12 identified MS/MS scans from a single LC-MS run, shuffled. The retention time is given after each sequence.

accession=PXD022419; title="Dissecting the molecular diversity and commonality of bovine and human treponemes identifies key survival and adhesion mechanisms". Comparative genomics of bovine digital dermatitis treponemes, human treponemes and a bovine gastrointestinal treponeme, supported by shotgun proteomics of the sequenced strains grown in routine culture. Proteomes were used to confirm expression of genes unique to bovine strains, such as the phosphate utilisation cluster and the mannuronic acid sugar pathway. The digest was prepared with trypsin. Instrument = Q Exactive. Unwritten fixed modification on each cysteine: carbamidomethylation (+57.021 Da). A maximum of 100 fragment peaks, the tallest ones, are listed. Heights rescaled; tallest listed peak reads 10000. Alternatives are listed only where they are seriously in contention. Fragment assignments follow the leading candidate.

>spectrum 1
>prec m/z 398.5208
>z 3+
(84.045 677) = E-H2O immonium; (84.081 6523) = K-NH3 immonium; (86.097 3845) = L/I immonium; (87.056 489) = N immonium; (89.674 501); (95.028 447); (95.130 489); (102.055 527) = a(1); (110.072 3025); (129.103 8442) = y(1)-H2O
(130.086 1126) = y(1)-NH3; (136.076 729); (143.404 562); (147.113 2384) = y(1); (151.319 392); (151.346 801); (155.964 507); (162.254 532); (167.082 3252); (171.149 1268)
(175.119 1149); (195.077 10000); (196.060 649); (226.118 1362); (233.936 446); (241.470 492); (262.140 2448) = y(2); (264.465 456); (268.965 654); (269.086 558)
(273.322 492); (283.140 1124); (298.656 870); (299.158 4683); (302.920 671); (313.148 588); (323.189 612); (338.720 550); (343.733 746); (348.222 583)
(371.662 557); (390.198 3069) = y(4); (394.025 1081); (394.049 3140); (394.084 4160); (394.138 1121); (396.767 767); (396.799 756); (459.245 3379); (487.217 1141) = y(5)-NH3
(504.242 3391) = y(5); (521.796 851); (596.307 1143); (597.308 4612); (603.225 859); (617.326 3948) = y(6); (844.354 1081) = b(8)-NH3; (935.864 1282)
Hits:
- EM(ox)GDKINGADK (prob. 0.99)
tR = 13.9 min

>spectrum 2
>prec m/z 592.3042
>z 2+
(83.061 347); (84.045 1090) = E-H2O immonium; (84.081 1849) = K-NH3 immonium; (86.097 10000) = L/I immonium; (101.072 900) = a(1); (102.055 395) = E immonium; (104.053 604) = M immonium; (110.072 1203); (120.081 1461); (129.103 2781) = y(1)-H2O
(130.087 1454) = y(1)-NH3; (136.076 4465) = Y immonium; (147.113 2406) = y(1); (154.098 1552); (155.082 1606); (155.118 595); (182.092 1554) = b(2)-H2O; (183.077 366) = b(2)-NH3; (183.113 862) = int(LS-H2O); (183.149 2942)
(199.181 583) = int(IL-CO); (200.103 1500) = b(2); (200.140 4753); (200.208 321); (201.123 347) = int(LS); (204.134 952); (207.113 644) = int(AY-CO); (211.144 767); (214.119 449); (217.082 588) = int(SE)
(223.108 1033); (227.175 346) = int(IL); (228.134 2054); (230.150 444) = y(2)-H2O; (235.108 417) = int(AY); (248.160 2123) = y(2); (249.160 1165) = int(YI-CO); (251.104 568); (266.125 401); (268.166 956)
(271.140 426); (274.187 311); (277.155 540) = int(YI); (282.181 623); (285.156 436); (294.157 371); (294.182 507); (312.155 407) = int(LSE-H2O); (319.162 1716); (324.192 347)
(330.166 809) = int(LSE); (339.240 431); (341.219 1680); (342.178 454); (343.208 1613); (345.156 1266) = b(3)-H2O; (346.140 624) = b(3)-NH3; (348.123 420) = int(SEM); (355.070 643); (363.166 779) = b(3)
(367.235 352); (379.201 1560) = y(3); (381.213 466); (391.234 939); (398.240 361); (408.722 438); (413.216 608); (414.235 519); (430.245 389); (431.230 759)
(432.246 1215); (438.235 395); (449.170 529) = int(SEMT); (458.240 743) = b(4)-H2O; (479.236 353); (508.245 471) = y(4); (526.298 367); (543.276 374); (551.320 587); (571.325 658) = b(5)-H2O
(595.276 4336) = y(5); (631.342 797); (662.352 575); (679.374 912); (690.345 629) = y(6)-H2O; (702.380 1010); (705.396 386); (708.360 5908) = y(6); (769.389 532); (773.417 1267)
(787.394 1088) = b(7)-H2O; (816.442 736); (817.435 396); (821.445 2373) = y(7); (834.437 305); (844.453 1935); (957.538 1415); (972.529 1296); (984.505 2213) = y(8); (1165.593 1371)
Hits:
- QAYILSEMTK (prob. 0.99)
tR = 47.6 min

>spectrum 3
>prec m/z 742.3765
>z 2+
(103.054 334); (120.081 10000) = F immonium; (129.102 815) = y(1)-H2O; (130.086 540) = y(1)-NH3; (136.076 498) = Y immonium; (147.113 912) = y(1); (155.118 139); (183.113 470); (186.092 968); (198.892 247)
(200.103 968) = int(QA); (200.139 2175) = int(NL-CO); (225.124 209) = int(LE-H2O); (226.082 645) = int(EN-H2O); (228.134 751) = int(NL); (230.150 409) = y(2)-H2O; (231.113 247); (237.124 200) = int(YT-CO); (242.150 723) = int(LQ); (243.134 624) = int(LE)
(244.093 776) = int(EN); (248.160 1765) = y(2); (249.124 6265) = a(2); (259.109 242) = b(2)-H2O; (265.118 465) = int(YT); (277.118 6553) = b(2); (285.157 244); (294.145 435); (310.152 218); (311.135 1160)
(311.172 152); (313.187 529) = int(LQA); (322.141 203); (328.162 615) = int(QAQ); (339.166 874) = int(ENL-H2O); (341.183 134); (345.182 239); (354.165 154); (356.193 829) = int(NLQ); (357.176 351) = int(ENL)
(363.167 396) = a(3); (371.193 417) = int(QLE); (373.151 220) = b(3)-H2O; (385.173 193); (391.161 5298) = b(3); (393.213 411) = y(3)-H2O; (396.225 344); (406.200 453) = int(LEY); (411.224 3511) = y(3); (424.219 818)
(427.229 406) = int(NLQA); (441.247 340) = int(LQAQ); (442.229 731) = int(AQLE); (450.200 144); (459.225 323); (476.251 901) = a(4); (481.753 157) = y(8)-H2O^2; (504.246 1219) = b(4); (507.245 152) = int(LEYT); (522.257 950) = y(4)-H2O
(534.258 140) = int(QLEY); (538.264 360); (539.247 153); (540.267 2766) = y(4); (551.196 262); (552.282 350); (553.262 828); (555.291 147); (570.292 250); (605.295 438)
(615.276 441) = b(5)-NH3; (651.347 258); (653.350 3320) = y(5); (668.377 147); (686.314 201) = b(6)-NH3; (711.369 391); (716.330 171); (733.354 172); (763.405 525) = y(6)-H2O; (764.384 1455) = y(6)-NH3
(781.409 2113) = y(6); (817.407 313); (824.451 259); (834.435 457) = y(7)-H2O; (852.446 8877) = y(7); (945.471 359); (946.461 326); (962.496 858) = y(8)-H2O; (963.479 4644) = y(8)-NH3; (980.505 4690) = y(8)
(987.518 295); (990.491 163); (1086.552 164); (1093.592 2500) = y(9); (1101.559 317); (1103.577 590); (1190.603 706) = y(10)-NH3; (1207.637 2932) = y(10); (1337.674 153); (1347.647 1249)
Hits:
- FENLQAQLEYTK (prob. 0.99)
tR = 48.1 min

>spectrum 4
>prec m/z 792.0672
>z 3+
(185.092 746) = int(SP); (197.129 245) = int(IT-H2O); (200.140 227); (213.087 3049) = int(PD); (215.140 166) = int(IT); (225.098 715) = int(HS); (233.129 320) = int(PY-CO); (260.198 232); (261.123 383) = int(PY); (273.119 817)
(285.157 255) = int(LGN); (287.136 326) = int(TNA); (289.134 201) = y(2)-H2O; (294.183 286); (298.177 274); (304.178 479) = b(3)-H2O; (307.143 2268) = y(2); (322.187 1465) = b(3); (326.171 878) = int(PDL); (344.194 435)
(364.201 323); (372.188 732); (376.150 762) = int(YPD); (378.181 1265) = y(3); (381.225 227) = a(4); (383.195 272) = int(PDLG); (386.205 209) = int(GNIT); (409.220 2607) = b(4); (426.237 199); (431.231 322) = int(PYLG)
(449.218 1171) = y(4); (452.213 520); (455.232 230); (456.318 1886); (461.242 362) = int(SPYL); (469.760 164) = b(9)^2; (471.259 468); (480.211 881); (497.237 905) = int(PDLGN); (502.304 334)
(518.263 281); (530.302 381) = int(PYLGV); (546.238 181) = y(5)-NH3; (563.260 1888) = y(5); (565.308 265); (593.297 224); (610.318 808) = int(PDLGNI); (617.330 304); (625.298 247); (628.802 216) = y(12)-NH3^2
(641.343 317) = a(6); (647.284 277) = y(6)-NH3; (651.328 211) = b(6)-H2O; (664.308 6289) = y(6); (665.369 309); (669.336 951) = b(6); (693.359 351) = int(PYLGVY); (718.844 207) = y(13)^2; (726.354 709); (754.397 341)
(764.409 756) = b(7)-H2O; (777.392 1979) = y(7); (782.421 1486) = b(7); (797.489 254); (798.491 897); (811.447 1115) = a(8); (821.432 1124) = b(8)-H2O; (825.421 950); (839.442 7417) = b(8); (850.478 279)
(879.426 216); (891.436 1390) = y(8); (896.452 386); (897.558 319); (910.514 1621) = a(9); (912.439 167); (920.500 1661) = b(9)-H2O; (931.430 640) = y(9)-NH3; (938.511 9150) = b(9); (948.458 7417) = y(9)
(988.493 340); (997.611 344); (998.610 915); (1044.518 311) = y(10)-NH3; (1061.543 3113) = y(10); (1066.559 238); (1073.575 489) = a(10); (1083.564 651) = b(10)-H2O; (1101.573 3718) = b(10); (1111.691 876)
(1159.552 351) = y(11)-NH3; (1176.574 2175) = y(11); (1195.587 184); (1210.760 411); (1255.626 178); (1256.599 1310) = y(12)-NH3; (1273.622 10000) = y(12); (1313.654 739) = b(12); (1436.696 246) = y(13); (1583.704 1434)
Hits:
- AIHSPYLGVYPDLGNITNAACK (prob. 0.99)
Another precursor seems to contribute: TGNVVITVGGGGIPVIK/2 at m/z 790.97, with y(2) 260.198, b(3) 273.119, b(4) 372.188, y(4) 456.318, b(5) 471.259, y(9) 797.489, y(11) 997.611
tR = 58.8 min

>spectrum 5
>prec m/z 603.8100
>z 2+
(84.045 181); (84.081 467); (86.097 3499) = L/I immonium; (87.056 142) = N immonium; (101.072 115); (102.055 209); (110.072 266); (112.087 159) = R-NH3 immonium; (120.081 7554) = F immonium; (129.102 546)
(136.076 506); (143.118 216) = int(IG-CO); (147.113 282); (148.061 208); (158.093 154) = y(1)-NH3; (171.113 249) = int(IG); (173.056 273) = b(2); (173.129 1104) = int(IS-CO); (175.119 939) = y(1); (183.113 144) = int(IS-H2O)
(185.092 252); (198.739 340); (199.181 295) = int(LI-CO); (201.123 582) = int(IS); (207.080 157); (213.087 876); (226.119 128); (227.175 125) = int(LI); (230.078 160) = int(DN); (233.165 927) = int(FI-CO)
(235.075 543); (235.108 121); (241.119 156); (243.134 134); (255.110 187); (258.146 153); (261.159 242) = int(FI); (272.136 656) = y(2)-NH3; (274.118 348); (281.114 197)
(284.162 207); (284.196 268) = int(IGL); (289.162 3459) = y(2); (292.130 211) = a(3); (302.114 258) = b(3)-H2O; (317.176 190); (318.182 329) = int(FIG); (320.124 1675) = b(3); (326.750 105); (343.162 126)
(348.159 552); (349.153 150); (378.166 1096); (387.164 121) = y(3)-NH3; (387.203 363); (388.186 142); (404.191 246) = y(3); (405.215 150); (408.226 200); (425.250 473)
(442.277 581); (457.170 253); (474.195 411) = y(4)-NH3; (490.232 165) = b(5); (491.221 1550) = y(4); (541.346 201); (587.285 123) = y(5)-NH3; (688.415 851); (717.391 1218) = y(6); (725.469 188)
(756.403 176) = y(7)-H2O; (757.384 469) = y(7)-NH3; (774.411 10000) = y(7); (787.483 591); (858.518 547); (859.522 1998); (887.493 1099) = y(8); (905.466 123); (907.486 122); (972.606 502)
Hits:
- GDFIGLISDNR (prob. 0.99)
Another precursor seems to contribute: M(ox)SIAVFVPGIR/2 at m/z 603.34, with b(2) 235.075, b(3) 348.159, y(4) 442.277, y(5) 541.346, y(6) 688.415, y(7) 787.483, y(8) 858.518
tR = 58.1 min

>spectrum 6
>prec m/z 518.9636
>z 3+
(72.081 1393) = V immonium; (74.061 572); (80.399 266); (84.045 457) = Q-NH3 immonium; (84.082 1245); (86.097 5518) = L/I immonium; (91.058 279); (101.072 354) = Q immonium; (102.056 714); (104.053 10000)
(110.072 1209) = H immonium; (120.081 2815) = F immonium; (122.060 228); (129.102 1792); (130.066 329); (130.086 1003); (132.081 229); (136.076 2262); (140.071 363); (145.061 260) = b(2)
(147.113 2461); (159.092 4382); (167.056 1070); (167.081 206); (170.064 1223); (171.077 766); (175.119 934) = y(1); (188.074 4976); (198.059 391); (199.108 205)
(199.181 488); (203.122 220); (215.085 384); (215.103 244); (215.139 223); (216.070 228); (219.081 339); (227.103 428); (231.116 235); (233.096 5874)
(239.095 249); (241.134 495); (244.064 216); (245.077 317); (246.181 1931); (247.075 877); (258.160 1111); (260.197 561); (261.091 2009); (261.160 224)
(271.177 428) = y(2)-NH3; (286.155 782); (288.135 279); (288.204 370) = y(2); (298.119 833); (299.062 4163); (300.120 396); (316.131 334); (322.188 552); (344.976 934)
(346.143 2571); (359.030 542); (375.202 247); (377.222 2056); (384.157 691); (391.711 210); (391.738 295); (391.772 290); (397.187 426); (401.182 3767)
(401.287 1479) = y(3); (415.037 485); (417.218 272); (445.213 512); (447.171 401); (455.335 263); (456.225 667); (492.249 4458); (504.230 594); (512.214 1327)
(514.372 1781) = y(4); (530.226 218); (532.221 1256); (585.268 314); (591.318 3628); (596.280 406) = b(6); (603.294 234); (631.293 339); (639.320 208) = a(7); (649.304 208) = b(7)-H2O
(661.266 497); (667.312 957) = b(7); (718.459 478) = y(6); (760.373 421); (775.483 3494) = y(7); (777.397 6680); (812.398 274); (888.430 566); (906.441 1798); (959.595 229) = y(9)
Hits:
- SGSVHQALGGFLILR (prob. 0.99)
Another precursor seems to contribute: MEWVDMVK/2 at m/z 519.24, with y(1) 147.113, y(2) 246.181, b(2) 261.091, y(3) 377.222, b(3) 447.171, y(4) 492.249, y(5) 591.318, b(5) 661.266, y(6) 777.397, y(7) 906.441
tR = 56.4 min

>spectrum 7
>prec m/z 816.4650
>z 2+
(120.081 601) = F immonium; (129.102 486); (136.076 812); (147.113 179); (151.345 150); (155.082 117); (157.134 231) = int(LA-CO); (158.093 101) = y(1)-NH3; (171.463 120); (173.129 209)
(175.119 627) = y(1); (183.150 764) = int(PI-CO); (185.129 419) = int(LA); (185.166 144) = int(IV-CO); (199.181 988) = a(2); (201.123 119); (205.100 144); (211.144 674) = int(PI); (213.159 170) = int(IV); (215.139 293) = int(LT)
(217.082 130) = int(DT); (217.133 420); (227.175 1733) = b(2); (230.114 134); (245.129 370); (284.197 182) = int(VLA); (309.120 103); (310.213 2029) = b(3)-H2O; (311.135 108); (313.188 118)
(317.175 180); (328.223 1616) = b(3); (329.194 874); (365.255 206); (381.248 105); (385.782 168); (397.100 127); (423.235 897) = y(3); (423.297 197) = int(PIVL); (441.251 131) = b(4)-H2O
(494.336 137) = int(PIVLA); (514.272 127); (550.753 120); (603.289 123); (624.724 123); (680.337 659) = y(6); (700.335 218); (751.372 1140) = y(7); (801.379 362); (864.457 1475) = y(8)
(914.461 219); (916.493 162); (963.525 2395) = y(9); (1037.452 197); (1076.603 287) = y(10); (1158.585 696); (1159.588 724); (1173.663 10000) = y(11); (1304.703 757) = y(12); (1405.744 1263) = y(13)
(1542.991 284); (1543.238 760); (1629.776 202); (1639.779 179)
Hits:
- ILTMPIVLAAADTFR (prob. 0.99)
tR = 79.8 min

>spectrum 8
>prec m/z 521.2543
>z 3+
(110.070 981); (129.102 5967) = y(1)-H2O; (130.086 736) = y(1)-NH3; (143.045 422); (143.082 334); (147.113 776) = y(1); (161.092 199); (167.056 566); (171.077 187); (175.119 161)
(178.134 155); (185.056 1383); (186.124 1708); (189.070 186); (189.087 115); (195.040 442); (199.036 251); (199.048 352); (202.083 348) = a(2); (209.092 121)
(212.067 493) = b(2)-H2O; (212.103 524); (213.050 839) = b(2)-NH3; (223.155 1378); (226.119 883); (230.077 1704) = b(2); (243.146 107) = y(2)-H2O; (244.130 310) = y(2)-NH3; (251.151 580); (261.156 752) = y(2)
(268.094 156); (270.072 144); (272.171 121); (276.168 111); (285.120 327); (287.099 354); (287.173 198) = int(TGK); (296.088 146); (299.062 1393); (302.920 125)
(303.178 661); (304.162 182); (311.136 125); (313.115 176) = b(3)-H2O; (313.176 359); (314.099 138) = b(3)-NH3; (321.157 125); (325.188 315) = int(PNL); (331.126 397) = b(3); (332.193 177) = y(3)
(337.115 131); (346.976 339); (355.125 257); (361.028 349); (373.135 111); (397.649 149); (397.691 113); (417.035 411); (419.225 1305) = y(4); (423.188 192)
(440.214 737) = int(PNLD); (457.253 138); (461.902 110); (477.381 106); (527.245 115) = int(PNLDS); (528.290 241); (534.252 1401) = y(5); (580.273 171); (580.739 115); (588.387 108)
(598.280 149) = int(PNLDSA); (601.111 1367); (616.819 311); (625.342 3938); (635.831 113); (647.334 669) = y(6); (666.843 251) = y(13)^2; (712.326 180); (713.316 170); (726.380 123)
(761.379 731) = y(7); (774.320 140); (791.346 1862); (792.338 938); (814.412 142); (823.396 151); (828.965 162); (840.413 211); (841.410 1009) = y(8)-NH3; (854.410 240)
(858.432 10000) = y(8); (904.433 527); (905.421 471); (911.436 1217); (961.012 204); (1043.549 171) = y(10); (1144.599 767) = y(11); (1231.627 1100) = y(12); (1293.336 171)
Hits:
- DNTSTGKPNLDSANK (prob. 0.99)
Another precursor seems to contribute: MGGGDPAANPR/2 at m/z 521.74, with y(1) 175.119, b(2) 189.070, y(2) 272.171, y(4) 457.253, y(5) 528.290, y(6) 625.342, y(9) 854.410, y(10) 911.436
tR = 19.7 min

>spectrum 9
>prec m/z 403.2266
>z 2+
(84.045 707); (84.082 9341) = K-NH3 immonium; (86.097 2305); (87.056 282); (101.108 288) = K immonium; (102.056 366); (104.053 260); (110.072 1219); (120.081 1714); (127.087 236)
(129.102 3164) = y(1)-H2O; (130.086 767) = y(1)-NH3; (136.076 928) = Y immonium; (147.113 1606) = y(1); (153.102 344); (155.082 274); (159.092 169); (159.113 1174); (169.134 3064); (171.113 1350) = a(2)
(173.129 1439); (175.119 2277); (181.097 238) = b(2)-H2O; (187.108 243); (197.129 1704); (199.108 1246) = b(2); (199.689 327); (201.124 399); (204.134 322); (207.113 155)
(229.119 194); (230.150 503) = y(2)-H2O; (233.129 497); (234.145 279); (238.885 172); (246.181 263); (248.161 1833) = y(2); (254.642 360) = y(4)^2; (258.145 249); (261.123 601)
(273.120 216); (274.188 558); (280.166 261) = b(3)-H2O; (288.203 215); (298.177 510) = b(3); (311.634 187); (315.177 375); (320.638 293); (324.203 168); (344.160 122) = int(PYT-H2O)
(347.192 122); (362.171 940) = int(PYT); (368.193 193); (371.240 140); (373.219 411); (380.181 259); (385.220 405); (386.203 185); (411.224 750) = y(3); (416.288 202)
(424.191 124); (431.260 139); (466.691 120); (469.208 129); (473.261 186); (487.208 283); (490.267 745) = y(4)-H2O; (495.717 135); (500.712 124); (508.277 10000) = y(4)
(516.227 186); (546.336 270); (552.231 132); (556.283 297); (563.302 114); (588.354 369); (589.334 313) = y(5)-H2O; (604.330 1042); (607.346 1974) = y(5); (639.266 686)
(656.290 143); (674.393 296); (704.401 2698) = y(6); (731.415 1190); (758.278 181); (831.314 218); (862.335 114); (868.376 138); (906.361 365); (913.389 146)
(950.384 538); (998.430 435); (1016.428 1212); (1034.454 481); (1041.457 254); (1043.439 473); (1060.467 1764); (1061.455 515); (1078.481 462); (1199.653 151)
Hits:
- TPVPYTK (prob. 0.99)
tR = 24.5 min

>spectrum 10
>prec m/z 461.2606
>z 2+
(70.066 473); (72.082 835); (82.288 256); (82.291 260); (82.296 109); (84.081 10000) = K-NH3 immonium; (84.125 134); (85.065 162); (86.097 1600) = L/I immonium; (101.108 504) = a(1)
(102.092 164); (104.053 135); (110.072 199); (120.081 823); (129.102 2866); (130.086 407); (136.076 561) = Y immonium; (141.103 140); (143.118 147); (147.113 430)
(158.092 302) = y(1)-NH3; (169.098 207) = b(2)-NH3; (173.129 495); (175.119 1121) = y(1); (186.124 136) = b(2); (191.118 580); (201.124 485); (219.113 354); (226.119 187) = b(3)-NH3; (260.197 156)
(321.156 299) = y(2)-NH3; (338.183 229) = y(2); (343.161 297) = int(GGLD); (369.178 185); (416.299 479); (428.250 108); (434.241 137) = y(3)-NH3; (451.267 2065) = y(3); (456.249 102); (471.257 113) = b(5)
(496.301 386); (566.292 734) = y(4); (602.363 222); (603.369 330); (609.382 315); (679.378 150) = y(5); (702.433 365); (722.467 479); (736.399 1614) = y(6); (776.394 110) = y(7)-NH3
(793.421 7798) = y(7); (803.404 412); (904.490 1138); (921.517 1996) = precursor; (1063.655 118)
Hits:
- KGGLDLYR (prob. 0.99)
tR = 29.3 min

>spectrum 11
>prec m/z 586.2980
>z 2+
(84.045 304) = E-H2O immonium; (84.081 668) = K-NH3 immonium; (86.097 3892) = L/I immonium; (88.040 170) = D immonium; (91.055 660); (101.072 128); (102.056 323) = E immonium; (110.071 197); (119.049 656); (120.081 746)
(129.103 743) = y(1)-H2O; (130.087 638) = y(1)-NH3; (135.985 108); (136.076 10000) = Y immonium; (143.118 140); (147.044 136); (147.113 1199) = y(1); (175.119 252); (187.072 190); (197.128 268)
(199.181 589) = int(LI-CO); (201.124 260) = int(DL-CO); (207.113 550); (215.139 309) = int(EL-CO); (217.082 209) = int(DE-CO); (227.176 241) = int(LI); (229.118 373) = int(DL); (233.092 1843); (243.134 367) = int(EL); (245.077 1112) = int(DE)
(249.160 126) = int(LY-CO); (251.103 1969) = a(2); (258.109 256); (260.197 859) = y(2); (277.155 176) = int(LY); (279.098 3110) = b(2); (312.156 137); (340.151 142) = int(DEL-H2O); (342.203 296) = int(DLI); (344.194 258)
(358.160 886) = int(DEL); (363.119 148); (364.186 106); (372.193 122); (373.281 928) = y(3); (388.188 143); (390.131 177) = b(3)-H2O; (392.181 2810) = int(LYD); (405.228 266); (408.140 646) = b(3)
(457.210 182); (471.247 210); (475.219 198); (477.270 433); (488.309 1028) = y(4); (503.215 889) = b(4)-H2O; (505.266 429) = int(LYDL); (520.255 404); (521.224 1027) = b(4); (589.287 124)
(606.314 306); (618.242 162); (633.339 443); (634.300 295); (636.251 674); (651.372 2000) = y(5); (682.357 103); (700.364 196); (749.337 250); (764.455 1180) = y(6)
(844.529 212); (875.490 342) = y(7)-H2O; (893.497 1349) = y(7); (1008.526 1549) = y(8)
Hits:
- YDELYDLIK (prob. 0.99)
tR = 61.7 min

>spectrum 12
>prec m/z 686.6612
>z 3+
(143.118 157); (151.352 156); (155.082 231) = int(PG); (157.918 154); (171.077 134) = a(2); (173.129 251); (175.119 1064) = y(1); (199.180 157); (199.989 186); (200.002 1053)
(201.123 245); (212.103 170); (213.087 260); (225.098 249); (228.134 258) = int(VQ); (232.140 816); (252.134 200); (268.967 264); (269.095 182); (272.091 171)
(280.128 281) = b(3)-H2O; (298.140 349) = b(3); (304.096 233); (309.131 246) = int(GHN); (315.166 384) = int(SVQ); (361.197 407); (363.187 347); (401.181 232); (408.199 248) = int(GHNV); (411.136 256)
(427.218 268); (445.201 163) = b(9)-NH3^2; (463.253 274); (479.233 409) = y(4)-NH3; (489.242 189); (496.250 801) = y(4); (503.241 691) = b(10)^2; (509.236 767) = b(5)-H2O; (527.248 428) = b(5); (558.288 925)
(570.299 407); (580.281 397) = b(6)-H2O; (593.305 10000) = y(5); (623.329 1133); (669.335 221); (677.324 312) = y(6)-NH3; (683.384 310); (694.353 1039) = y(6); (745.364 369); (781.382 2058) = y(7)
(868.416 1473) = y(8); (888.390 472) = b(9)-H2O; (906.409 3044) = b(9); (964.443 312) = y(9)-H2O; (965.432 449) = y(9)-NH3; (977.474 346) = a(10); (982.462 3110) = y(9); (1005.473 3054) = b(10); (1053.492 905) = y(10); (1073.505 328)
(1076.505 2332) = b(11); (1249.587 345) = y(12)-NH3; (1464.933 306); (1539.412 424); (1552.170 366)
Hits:
- (pyro)-QSVQTAGHNVANSSTPGYTR (prob. 0.99)
tR = 33.7 min